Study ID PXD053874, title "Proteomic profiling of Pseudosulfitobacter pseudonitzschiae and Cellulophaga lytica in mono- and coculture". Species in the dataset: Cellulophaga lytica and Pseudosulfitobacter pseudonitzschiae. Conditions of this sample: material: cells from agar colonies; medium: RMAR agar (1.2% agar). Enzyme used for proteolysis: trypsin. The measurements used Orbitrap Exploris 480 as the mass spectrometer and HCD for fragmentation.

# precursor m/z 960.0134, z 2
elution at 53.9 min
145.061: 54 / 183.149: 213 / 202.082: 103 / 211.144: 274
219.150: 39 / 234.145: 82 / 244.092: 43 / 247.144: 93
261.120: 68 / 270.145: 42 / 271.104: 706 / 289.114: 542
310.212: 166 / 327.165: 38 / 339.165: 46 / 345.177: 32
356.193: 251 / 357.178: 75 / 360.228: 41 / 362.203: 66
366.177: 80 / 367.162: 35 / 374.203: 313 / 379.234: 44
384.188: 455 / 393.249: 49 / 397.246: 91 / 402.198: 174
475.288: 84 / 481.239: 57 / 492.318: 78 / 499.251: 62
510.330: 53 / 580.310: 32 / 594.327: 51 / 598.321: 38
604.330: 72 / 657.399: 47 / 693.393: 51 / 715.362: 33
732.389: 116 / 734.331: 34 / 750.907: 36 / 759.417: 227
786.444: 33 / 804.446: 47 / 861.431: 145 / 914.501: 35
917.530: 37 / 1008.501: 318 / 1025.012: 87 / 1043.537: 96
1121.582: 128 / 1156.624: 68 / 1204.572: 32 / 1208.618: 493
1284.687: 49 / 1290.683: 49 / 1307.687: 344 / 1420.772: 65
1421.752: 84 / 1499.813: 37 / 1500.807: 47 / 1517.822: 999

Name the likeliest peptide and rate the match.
{"SGGSIPIVSLFEQELQSK": "near certain"}

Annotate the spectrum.
234.15 y2; 362.20 y3; 475.29 y4; 604.33 y5; 732.39 y6; 861.43 y7; 1008.50 y8; 1121.58 y9; 1208.62 y10; 1307.69 y11; 1420.77 y12; 1517.82 y13; 759.42 y13^2+; 145.06 b2; 202.08 b3; 289.11 b4; 402.20 b5; 499.25 b6; 345.18 y3-NH3; 715.36 y6-NH3; 1499.81 y13-H2O; 1500.81 y13-NH3; 750.91 y13-NH3^2+; 271.10 b4-H2O; 384.19 b5-H2O; 481.24 b6-H2O; 594.33 b7-H2O; 693.39 b8-H2O; 261.12 a4; 374.20 a5; 183.15 int(IP-CO); 211.14 int(IP); 310.21 int(PIV); 397.25 int(PIVS); 510.33 int(PIVSL); 657.40 int(PIVSLF)

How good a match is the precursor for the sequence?
The theoretical value, m/z 960.0097, yields a relative error of +3.9 ppm.